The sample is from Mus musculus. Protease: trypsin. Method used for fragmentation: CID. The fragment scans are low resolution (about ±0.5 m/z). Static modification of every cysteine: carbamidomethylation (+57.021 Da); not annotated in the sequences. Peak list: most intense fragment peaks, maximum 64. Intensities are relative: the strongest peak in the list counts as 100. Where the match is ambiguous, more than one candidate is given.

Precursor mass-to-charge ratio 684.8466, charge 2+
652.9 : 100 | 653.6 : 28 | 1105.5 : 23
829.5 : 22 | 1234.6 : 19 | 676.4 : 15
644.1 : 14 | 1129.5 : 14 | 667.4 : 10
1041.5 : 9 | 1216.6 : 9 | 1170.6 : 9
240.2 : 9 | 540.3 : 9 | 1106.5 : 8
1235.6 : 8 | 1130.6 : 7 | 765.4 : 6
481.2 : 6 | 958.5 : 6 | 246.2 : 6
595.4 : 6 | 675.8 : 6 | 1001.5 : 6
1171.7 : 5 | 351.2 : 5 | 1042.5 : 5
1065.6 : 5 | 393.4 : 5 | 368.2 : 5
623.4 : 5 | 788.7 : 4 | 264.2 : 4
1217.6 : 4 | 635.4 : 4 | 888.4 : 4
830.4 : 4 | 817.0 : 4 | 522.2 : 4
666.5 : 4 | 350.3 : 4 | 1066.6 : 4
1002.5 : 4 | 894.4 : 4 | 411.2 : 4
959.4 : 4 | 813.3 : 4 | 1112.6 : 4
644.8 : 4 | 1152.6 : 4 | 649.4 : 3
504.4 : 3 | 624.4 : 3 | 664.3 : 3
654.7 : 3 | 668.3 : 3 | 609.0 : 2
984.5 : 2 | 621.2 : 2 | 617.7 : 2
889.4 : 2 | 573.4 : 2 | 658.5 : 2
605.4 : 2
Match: K[Label:13C(6)]EFEM[Oxidation]SNLQSK[Label:13C(6)] (prob. 99%)
PTMs: a heavy SILAC label on K1, oxidation on M5 and a heavy SILAC label on K11; Monoisotopic mass: 1367.6794 Da; Explained intensity: 42%; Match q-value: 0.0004; Order not shown by the fragments: M5-S6
Identified fragments:
240.2: y_2+
368.2: y_3+
481.2: y_4+
595.4: y_5+
829.5: y_7+
958.5: y_8+
1105.5: y_9+
1234.6: y_10+
264.2: b_2+
411.2: b_3+
540.3: b_4+
888.4: b_7+
1001.5: b_8+
1129.5: b_9+
1216.6: b_10+
350.3: y_3-H2O+
351.2: y_3-NH3+
246.2: b_2-H2O+
393.4: b_3-H2O+
522.2: b_4-H2O+
984.5: b_8-NH3+
1112.6: b_9-NH3+
830.4: y_7+ M+1
889.4: b_7+ M+1
959.4: y_8+ M+1
1002.5: b_8+ M+1
1106.5: y_9+ M+1
1130.6: b_9+ M+1
1235.6: y_10+ M+1